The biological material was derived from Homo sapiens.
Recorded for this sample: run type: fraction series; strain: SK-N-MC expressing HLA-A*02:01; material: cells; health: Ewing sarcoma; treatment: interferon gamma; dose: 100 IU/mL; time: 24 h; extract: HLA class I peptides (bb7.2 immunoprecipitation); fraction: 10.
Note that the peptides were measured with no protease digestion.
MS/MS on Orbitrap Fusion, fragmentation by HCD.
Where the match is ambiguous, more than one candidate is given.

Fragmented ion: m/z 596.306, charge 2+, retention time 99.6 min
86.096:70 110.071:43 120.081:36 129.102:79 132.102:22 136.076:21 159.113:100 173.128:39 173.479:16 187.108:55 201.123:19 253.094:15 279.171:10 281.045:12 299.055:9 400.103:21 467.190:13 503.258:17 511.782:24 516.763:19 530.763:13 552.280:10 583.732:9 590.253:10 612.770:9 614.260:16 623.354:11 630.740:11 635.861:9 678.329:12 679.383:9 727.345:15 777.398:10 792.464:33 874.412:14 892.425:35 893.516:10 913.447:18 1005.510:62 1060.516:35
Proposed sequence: SVIDVDHFFL 0.99
Mods: none
Theoretical neutral mass: 1190.5972 Da
Explained intensity: 59%
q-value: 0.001
Taxon: Homo sapiens
Precursor neutral mass: 1190.597 Da
Ions assigned:
86.096 70 imm(L/I)
110.071 43 imm(H)
120.081 36 imm(F)
129.102 79 n/a
132.102 22 y1
136.076 21 n/a
159.113 100 a2
173.128 39 n/a
173.479 16 n/a
187.108 55 b2
201.123 19 n/a
253.094 15 DH internal
279.171 10 y2
281.045 12 n/a
299.055 9 n/a
400.103 21 n/a
467.190 13 DVDH internal
503.258 17 y8^2+
511.782 24 n/a
516.763 19 n/a
530.763 13 b9^2+
552.280 10 n/a
583.732 9 n/a
590.253 10 n/a
612.770 9 n/a
614.260 16 n/a
623.354 11 n/a
630.740 11 n/a
635.861 9 n/a
678.329 12 y5
679.383 9 n/a
727.345 15 n/a
777.398 10 y6
792.464 33 n/a
874.412 14 y7-18
892.425 35 y7
893.516 10 n/a
913.447 18 b8
1005.510 62 y8
1060.516 35 b9